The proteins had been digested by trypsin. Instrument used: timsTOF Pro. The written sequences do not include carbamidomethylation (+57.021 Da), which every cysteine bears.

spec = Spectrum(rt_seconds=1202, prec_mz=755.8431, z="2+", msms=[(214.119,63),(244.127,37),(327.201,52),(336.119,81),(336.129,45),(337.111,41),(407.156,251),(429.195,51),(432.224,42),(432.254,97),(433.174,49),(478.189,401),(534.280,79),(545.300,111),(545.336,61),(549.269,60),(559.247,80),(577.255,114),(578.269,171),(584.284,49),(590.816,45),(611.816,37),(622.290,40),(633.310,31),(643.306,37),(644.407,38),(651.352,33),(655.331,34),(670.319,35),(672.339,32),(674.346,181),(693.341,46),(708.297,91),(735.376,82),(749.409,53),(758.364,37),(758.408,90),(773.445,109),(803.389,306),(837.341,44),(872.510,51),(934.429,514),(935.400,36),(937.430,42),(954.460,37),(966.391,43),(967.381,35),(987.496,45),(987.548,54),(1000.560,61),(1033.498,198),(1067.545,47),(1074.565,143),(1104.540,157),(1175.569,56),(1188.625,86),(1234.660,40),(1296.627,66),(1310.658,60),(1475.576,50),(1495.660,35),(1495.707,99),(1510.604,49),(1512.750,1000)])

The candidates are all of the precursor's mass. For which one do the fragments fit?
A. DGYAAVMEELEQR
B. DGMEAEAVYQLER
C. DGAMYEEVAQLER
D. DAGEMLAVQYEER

Candidate A, DGYAAVMEELEQR. In terms of matched b and y ions, the counts are 15 for A, 2 for B, 2 for C and 0 for D.

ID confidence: 99%
Ion assignments: 934.429 is y7, 478.189 is b5, 803.389 is y6, 407.156 is b4, 1033.498 is y8, 674.346 is y5, 1104.540 is y9, 577.255 is b6, 545.300 is y4, 708.297 is b7, 336.119 is b3, 559.247 is b6-H2O, 549.269 is a6, 1175.569 is y10, 837.341 is b8, 966.391 is b9, 432.224 is y3